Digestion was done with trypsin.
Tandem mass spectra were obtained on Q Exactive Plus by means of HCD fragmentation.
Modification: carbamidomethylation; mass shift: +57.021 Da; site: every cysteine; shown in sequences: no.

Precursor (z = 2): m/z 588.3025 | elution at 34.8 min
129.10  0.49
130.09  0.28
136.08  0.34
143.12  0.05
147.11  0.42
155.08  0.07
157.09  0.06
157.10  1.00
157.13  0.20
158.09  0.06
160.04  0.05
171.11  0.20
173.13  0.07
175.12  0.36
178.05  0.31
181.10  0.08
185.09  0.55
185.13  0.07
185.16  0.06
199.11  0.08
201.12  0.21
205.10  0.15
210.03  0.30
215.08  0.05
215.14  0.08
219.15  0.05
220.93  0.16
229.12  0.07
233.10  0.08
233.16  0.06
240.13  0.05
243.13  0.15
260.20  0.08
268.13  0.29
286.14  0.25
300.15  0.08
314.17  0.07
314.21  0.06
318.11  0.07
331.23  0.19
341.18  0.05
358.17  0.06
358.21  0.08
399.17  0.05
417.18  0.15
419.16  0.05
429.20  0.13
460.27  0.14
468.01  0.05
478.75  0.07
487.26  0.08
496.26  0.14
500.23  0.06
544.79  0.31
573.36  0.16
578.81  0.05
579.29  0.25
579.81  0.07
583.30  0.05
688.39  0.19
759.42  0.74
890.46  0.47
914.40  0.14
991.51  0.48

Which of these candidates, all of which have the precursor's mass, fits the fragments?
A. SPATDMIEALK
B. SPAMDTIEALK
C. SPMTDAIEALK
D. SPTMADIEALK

Candidate D, SPTMADIEALK.

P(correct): 0.99
Peaks accounted for: 129.10 = y1-18; 130.09 = y1-17; 147.11 = y1; 157.10 = a2; 157.13 = internal AL-28; 171.11 = internal PT-28; 181.10 = internal PT-18; 185.09 = b2; 185.13 = internal AL; 199.11 = internal PT; 201.12 = internal DI-28; 205.10 = internal TM-28; 215.08 = internal TM-18; 215.14 = internal IE-28; 229.12 = internal DI; 233.10 = internal TM; 243.13 = internal IE; 260.20 = y2; 268.13 = b3-18; 286.14 = b3; 300.15 = internal ADI; 314.17 = internal IEA; 314.21 = y3-17; 318.11 = internal MAD; 331.23 = y3; 399.17 = b4-18; 417.18 = b4; 419.16 = internal TMAD; 429.20 = internal ADIE; 460.27 = y4; 487.26 = y9-18^2; 496.26 = y9^2; 544.79 = y10^2; 573.36 = y5; 579.29 = precursor-18^2; 688.39 = y6; 759.42 = y7; 890.46 = y8; 991.51 = y9